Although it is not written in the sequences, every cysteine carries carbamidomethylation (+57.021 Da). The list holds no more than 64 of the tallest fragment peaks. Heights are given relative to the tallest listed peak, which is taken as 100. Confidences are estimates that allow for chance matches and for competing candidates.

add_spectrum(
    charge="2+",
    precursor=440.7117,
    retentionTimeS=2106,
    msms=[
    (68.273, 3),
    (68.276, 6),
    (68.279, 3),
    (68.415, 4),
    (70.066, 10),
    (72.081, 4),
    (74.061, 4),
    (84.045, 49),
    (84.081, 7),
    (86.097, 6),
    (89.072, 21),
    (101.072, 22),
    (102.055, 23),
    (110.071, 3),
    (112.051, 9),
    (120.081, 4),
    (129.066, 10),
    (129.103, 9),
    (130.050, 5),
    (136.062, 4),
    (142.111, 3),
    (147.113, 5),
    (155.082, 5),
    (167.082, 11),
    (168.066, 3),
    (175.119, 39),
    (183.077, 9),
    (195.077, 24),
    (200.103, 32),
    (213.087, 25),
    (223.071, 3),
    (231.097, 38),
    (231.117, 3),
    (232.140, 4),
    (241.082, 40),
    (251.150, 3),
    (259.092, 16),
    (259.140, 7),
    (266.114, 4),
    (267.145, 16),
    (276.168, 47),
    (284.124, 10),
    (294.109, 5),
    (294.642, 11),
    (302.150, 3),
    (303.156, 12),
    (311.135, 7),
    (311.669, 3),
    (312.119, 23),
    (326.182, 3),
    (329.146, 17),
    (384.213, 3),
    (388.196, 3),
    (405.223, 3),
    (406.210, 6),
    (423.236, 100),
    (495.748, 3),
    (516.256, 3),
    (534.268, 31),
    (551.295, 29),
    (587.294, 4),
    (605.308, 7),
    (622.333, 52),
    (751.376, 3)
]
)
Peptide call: EEAQFTR 99%
PTMs: none | Molecular formula: C37H57N11O14 | Precursor mass error: +0.2 ppm | Bonds covered: 6 of 6 | Source protein: Inosine-5'-monophosphate dehydrogenase (guaB, P65169) | Location: 457-463 | Taxon: Staphylococcus aureus | Residues whose order the peaks leave open: none
Ion assignments:
175.119	y1+
276.168	y2+
423.236	y3+
551.295	y4+
622.333	y5+
311.669	y5++
751.376	y6+
259.092	b2+
259.140	y2-NH3+
405.223	y3-H2O+
406.210	y3-NH3+
534.268	y4-NH3+
267.145	y4-H2O++
605.308	y5-NH3+
303.156	y5-NH3++
241.082	b2-H2O+
312.119	b3-H2O+
102.055	a1+
231.097	a2+
200.103	int(AQ)
311.135	int(EAQ-H2O)
329.146	int(EAQ)
74.061	imm(T)
84.045	imm(E-H2O)
101.072	imm(Q)
120.081	imm(F)

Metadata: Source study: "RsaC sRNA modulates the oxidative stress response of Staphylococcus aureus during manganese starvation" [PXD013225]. Species of origin: Staphylococcus aureus. The sample: material: cytoplasmic proteins; method: label-free nanoLC-MS/MS. The digestion used trypsin.